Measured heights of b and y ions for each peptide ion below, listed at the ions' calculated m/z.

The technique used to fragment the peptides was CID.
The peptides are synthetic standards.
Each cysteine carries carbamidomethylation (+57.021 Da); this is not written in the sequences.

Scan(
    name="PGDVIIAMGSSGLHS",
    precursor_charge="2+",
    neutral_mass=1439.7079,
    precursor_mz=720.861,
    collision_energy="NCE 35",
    ms2=[(243.109, 4, "y2"), (270.108, 29, "b3"), (356.193, 1, "y3"), (369.177, 29, "b4"), (413.214, 7, "y4"), (482.261, 46, "b5"), (500.246, 10, "y5"), (536.776, 2, "y11^2"), (586.311, 2, "y12^2"), (587.278, 17, "y6"), (595.345, 35, "b6"), (643.824, 2, "y13^2"), (644.300, 76, "y7"), (666.382, 33, "b7"), (668.340, 46, "b14^2"), (672.335, 2, "y14^2"), (775.340, 62, "y8"), (797.423, 31, "b8"), (846.377, 100, "y9"), (854.444, 14, "b9"), (941.476, 13, "b10"), (959.461, 97, "y10"), (1028.508, 4, "b11"), (1072.546, 37, "y11"), (1085.530, 2, "b12"), (1171.614, 5, "y12"), (1198.614, 7, "b13"), (1286.641, 3, "y13"), (1343.662, 2, "y14")]
)

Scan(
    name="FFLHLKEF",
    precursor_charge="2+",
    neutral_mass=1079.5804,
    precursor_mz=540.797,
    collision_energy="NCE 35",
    ms2=[(166.086, 11, "y1"), (268.658, 16, "y4^2"), (295.129, 72, "y2"), (329.689, 2, "b5^2"), (337.187, 14, "y5^2"), (393.729, 43, "y6^2"), (408.228, 8, "b3"), (423.224, 28, "y3"), (458.258, 44, "b7^2"), (467.263, 23, "y7^2"), (545.287, 15, "b4"), (658.371, 40, "b5"), (673.367, 74, "y5"), (786.466, 100, "b6"), (915.509, 13, "b7"), (933.519, 9, "y7")]
)

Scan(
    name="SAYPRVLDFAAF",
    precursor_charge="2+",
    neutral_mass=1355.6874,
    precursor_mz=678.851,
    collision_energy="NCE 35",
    ms2=[(237.123, 5, "y2"), (308.160, 2, "y3"), (322.140, 2, "b3"), (455.229, 4, "y4"), (469.758, 1, "y8^2"), (518.285, 5, "y9^2"), (525.274, 3, "b9^2"), (560.793, 35, "b10^2"), (570.256, 4, "y5"), (575.294, 2, "b5"), (596.311, 100, "b11^2"), (599.816, 14, "y10^2"), (635.335, 1, "y11^2"), (787.446, 11, "b7"), (902.473, 8, "b8"), (1035.562, 14, "y9"), (1049.542, 12, "b9"), (1120.579, 23, "b10"), (1191.616, 9, "b11")]
)

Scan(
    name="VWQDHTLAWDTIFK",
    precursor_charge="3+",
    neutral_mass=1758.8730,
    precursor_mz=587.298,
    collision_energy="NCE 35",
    ms2=[(286.155, 21, "b2"), (294.181, 2, "y2"), (384.177, 3, "b6^2"), (405.213, 6, "y6^2"), (407.265, 2, "y3"), (414.214, 2, "b3"), (440.719, 19, "b7^2"), (476.238, 14, "b8^2"), (497.274, 3, "y8^2"), (508.313, 8, "y4"), (547.798, 4, "y9^2"), (569.277, 15, "b9^2"), (616.327, 5, "y10^2"), (623.340, 19, "y5"), (626.791, 5, "b10^2"), (666.299, 4, "b5"), (673.841, 8, "y11^2"), (677.315, 3, "b11^2"), (733.857, 2, "b12^2"), (737.870, 100, "y12^2"), (767.347, 3, "b6"), (807.391, 1, "b13^2"), (809.419, 28, "y6"), (830.910, 48, "y13^2"), (880.456, 31, "y7"), (951.468, 11, "b8"), (993.540, 3, "y8")]
)

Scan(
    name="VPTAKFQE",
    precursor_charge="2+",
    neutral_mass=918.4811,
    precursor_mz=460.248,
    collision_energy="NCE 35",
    ms2=[(148.060, 2, "y1"), (197.128, 7, "b2"), (298.176, 1, "b3"), (362.187, 4, "y6^2"), (369.213, 1, "b4"), (386.721, 2, "b7^2"), (410.714, 100, "y7^2"), (551.282, 3, "y4"), (622.320, 5, "y5"), (723.367, 20, "y6"), (772.435, 3, "b7"), (820.420, 4, "y7")]
)

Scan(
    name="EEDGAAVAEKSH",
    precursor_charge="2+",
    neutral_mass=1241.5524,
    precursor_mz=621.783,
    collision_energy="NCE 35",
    ms2=[(243.109, 7, "y2"), (259.092, 2, "b2"), (335.680, 2, "y6^2"), (371.204, 20, "y3"), (374.119, 4, "b3"), (406.717, 2, "y8^2"), (431.141, 1, "b4"), (435.227, 31, "y9^2"), (492.741, 38, "y10^2"), (500.246, 21, "y4"), (502.178, 6, "b5"), (544.249, 2, "b11^2"), (557.262, 12, "y11^2"), (571.283, 100, "y5"), (573.215, 25, "b6"), (670.352, 50, "y6"), (672.284, 19, "b7"), (741.389, 55, "y7"), (743.321, 5, "b8"), (812.426, 6, "y8"), (869.448, 18, "y9"), (872.363, 8, "b9"), (984.474, 14, "y10"), (1000.458, 4, "b10"), (1087.490, 14, "b11")]
)

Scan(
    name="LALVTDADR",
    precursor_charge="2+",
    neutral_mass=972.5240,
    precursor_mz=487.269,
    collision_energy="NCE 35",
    ms2=[(175.119, 1, "y1"), (185.128, 27, "b2"), (290.146, 2, "y2"), (298.213, 30, "b3"), (361.183, 5, "y3"), (395.209, 25, "y7^2"), (397.281, 39, "b4"), (430.727, 1, "y8^2"), (476.210, 18, "y4"), (498.329, 3, "b5"), (577.258, 100, "y5"), (613.356, 3, "b6"), (676.326, 52, "y6"), (684.393, 1, "b7"), (789.410, 64, "y7"), (799.420, 1, "b8"), (860.447, 4, "y8")]
)

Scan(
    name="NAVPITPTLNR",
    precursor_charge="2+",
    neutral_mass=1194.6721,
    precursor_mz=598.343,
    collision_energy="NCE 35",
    ms2=[(175.119, 4, "y1"), (289.162, 55, "y2"), (402.246, 100, "y3"), (503.294, 2, "y4"), (505.803, 1, "y9^2"), (541.322, 24, "y10^2"), (701.394, 2, "y6"), (794.441, 47, "b8"), (907.525, 37, "b9"), (1021.568, 9, "b10")]
)

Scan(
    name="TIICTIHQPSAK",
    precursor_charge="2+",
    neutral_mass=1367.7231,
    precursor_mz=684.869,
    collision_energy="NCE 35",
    ms2=[(215.139, 9, "b2"), (218.150, 2, "y2"), (305.182, 3, "y3"), (328.223, 5, "b3"), (390.722, 1, "y7^2"), (402.235, 43, "y4"), (484.255, 2, "b8^2"), (488.254, 4, "b4"), (521.261, 27, "y9^2"), (530.293, 17, "y5"), (576.298, 2, "b10^2"), (577.803, 100, "y10^2"), (589.301, 3, "b5"), (634.345, 4, "y11^2"), (667.352, 59, "y6"), (702.385, 3, "b6"), (780.436, 18, "y7"), (839.444, 26, "b7"), (881.484, 32, "y8"), (967.503, 50, "b8"), (1041.515, 37, "y9"), (1064.556, 2, "b9"), (1151.588, 4, "b10"), (1154.599, 29, "y10"), (1222.625, 12, "b11")]
)

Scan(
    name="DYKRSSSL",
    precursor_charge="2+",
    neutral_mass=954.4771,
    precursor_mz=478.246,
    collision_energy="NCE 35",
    ms2=[(219.134, 2, "y2"), (279.098, 1, "b2"), (339.201, 9, "y6^2"), (412.698, 5, "b7^2"), (420.732, 100, "y7^2"), (549.299, 6, "y5"), (563.294, 2, "b4"), (677.394, 9, "y6"), (737.358, 2, "b6")]
)

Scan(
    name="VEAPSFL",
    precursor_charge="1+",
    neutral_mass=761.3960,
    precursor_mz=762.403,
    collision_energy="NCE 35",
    ms2=[(279.170, 7, "y2"), (366.202, 2, "y3"), (463.255, 100, "y4"), (484.240, 3, "b5"), (534.292, 46, "y5"), (631.309, 56, "b6")]
)

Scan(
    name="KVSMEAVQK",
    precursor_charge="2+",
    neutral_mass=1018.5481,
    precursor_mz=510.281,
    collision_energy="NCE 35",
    ms2=[(147.113, 2, "y1"), (228.171, 8, "b2"), (275.171, 5, "y2"), (315.203, 2, "b3"), (374.240, 3, "y3"), (445.277, 12, "y4"), (446.243, 5, "b4"), (574.320, 8, "y5"), (575.286, 7, "b5"), (646.323, 8, "b6"), (705.360, 8, "y6"), (745.391, 15, "b7"), (792.392, 100, "y7"), (873.450, 14, "b8"), (891.460, 54, "y8")]
)

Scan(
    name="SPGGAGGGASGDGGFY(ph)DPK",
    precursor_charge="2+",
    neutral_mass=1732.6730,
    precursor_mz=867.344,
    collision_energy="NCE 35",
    ms2=[(244.166, 7, "y2"), (359.193, 2, "y3"), (370.172, 3, "b5"), (427.194, 2, "b6"), (484.215, 1, "b7"), (541.237, 2, "b8"), (602.222, 4, "y4"), (612.274, 6, "b9"), (682.761, 1, "y14^2"), (699.306, 5, "b10"), (718.280, 3, "y15^2"), (746.791, 5, "y16^2"), (749.291, 3, "y5"), (756.327, 2, "b11"), (775.301, 21, "y17^2"), (806.312, 5, "y6"), (823.828, 5, "y18^2"), (871.354, 3, "b12"), (928.375, 2, "b13"), (978.360, 5, "y8"), (985.397, 1, "b14"), (1035.382, 14, "y9"), (1122.414, 21, "y10"), (1132.465, 3, "b15"), (1193.451, 6, "y11"), (1250.473, 8, "y12"), (1307.494, 10, "y13"), (1364.516, 14, "y14"), (1375.495, 4, "b16"), (1435.553, 2, "y15"), (1490.522, 100, "b17"), (1492.574, 4, "y16"), (1549.595, 3, "y17")]
)